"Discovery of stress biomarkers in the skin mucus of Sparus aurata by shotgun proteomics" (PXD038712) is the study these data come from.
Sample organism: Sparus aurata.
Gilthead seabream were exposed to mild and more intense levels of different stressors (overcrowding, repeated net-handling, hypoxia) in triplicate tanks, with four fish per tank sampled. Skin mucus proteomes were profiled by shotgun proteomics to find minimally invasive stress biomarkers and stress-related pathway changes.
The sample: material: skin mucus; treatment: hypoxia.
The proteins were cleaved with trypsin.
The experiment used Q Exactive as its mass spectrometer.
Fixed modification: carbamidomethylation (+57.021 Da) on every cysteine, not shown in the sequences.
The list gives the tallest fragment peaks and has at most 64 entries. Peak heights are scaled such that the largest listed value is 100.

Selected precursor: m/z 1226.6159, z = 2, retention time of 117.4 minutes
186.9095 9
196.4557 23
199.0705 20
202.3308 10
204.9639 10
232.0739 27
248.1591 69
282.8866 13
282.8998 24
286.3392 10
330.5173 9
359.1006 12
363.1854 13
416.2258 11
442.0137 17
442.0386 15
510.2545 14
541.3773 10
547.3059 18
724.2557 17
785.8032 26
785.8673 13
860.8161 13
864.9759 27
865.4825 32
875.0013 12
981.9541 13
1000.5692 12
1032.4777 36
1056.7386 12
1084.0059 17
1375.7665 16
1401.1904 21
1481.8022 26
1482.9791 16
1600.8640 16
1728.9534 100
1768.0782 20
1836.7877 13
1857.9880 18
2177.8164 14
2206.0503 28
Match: ACESFEPGSIQYRPIGIALDTK - 90%
Elemental formula: C108H170N28O35S; Calculated mass: 2451.2104 Da; Precursor error: +2.8 ppm; Matched intensity: 38%; Bond coverage: 6 of 21; Taxon: Sparus aurata
Matched peaks:
m/z 232.0739: b2
m/z 248.1591: y2
m/z 363.1854: y3
m/z 547.3059: y5
m/z 724.2557: b6
m/z 864.9759: y16²⁺
m/z 865.4825: y16²⁺ M+1
m/z 1728.9534: y16
m/z 1857.9880: y17